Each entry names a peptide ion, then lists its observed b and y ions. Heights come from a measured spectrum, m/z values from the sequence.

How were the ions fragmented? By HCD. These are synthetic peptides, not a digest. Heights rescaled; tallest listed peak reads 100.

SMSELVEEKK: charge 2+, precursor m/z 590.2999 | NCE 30
	147.113 = 9% y1
	219.080 = 41% b2
	275.208 = 16% y2
	306.112 = 11% b3
	373.226 = 3% y6^2
	404.250 = 11% y3
	435.154 = 7% b4
	437.748 = 2% y7^2
	481.264 = 38% y8^2
	533.293 = 21% y4
	546.784 = 13% y9^2
	548.238 = 5% b5
	632.361 = 33% y5
	647.307 = 2% b6
	745.445 = 31% y6
	776.349 = 1% b7
	874.488 = 19% y7
	905.392 = 1% b8
	961.520 = 100% y8
	1033.487 = 1% b9
	1092.561 = 1% y9

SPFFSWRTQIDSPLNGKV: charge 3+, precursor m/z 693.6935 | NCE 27
	118.086 = 6% y1
	185.092 = 100% b2
	246.181 = 13% y2
	303.203 = 65% y3
	332.160 = 89% b3
	454.724 = 8% b7^2
	479.229 = 32% b4
	566.261 = 15% b5
	569.277 = 25% b9^2
	625.819 = 16% b10^2
	664.370 = 6% y12^2
	683.333 = 35% b11^2
	714.414 = 7% y7
	726.849 = 28% b12^2
	757.410 = 12% y13^2
	775.375 = 12% b13^2
	800.926 = 38% y14^2
	831.917 = 17% b14^2
	874.460 = 37% y15^2
	908.441 = 7% b7
	947.994 = 30% y16^2
	1137.548 = 9% b9
	1365.659 = 7% b11
	1452.691 = 7% b12

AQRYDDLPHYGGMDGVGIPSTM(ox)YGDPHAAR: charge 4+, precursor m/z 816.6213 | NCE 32
	175.119 = 12% y1
	200.103 = 2% b2
	227.630 = 3% y4^2
	246.156 = 5% y2
	276.156 = 12% y5^2
	317.193 = 7% y3
	356.204 = 1% b3
	431.706 = 2% b7^2
	443.712 = 4% y8^2
	454.252 = 4% y4
	480.233 = 3% b8^2
	517.230 = 4% y9^2
	540.568 = 2% b14^3
	548.762 = 14% b9^2
	551.305 = 81% y5
	567.753 = 6% y10^2
	611.269 = 4% y11^2
	630.294 = 6% b10^2
	634.294 = 7% b5
	658.805 = 5% b11^2
	659.796 = 47% y12^2
	666.332 = 5% y6
	687.315 = 7% b12^2
	723.353 = 18% y7
	749.321 = 27% b6
	752.836 = 5% b13^2
	801.360 = 3% y23^3
	810.349 = 19% b14^2
	838.860 = 45% b15^2
	862.405 = 24% b7
	880.407 = 2% y17^2
	886.417 = 22% y8
	888.394 = 21% b16^2
	916.905 = 100% b17^2
	959.458 = 19% b8
	973.447 = 30% b18^2
	974.438 = 15% y19^2
	1033.452 = 7% y9
	1084.480 = 7% y21^2
	1096.517 = 9% b9
	1134.500 = 6% y10
	1221.532 = 5% y11
	1259.580 = 5% b10
	1318.584 = 20% y12

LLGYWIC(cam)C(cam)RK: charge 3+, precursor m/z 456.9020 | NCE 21
	147.113 = 1% y1
	227.175 = 8% b2
	284.197 = 1% b3
	303.214 = 1% y2
	312.141 = 1% y4^2
	368.683 = 1% y5^2
	447.260 = 1% b4
	461.723 = 5% y6^2
	463.245 = 1% y3
	543.255 = 3% y7^2
	571.765 = 100% y8^2
	623.275 = 2% y4
	628.307 = 28% y9^2
	736.359 = 1% y5
	922.439 = 1% y6

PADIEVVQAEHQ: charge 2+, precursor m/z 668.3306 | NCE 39
	147.076 = 8% y1
	169.097 = 18% b2
	284.124 = 100% b3
	397.208 = 6% b4
	413.178 = 7% y3
	484.215 = 8% y4
	526.251 = 7% b5
	612.274 = 3% y5
	625.319 = 3% b6
	711.342 = 4% y6
	724.388 = 1% b7
	810.410 = 2% y7
	852.446 = 1% b8
	923.483 = 1% b9
	939.453 = 2% y8
	1052.526 = 1% b10
	1052.537 = 1% y9
	1167.564 = 1% y10
	1238.601 = 1% y11

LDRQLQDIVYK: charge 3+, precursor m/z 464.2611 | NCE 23
	147.113 = 9% y1
	229.118 = 6% b2
	310.176 = 8% y2
	313.685 = 2% b5^2
	377.714 = 10% b6^2
	383.211 = 2% y6^2
	409.245 = 10% y3
	435.227 = 14% b7^2
	491.769 = 3% b8^2
	513.278 = 7% b4
	522.329 = 8% y4
	541.304 = 2% b9^2
	581.833 = 9% y9^2
	626.362 = 5% b5
	637.356 = 22% y5
	639.346 = 100% y10^2
	765.414 = 8% y6
	869.448 = 3% b7

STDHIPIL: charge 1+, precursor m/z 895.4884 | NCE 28
	342.239 = 5% y3
	441.173 = 67% b4
	455.323 = 3% y4
	554.257 = 100% b5
	651.310 = 2% b6
	764.394 = 5% b7

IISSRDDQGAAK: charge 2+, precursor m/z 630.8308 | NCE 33
	147.113 = 100% y1
	218.150 = 77% y2
	227.175 = 24% b2
	474.267 = 24% y5
	574.289 = 21% y11^2
	787.394 = 60% b7
	972.474 = 20% b9
	1034.486 = 73% y10
	1043.512 = 63% b10
	1114.549 = 72% b11

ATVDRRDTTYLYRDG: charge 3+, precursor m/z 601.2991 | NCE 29
	173.092 = 24% b2
	191.066 = 8% y2
	350.198 = 7% b6^2
	407.712 = 100% b7^2
	458.236 = 9% b8^2
	510.231 = 20% y4
	590.291 = 12% b10^2
	623.315 = 20% y5
	630.304 = 5% y10^2
	646.833 = 20% b11^2
	708.355 = 5% y11^2
	728.365 = 12% b12^2
	786.378 = 17% y6
	887.426 = 6% y7
	988.473 = 31% y8

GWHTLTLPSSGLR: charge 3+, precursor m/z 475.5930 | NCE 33
	175.119 = 9% y1
	288.203 = 1% y2
	308.674 = 75% y6^2
	345.224 = 7% y3
	348.677 = 1% b6^2
	365.216 = 1% y7^2
	381.167 = 11% b3
	432.257 = 30% y4
	482.215 = 11% b4
	519.289 = 71% y5
	595.299 = 8% b5
	616.341 = 100% y6
	696.346 = 16% b6
	729.425 = 2% y7
	809.430 = 4% b7

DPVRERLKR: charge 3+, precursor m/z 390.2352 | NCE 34
	175.119 = 100% y1
	208.653 = 4% y3^2
	213.087 = 7% b2
	234.632 = 1% b4^2
	286.703 = 32% y4^2
	303.214 = 8% y2
	312.155 = 1% b3
	351.224 = 18% y5^2
	377.204 = 9% b6^2
	416.298 = 18% y3
	429.275 = 6% y6^2
	433.746 = 1% b7^2
	468.257 = 1% b4
	478.809 = 8% y7^2
	497.793 = 16% b8^2
	527.336 = 3% y8^2
	597.299 = 1% b5

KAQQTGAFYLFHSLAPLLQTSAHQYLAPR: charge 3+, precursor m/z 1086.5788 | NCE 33
	110.071 = 52% imm H
	175.119 = 19% y1
	200.139 = 9% b2
	272.172 = 28% y2
	310.182 = 8% y5^2
	328.198 = 8% b3
	343.209 = 19% y3
	557.304 = 9% b5
	572.299 = 9% y10^2
	619.356 = 20% y5
	685.363 = 9% b7
	692.870 = 8% y12^2
	696.857 = 31% b12^2
	740.373 = 54% b13^2
	747.415 = 17% y6
	796.915 = 19% b14^2
	797.939 = 38% y14^2
	832.431 = 83% b8
	832.433 = 83% b15^2
	833.457 = 32% y15^2
	884.474 = 17% y7
	955.511 = 18% y8
	994.044 = 9% b18^2
	995.495 = 14% b9
	1002.045 = 10% y18^2
	1042.543 = 29% y9
	1075.579 = 14% y19^2
	1108.579 = 23% b10
	1143.591 = 36% y10
	1255.647 = 36% b11
	1271.649 = 47% y11
	1384.733 = 27% y12
	1392.706 = 11% b12
	1401.722 = 11% b25^2
	1401.740 = 11% y25^2
	1497.817 = 8% y13
	1594.870 = 100% y14
	1665.907 = 26% y15
	1778.991 = 11% y16
	1866.023 = 11% y17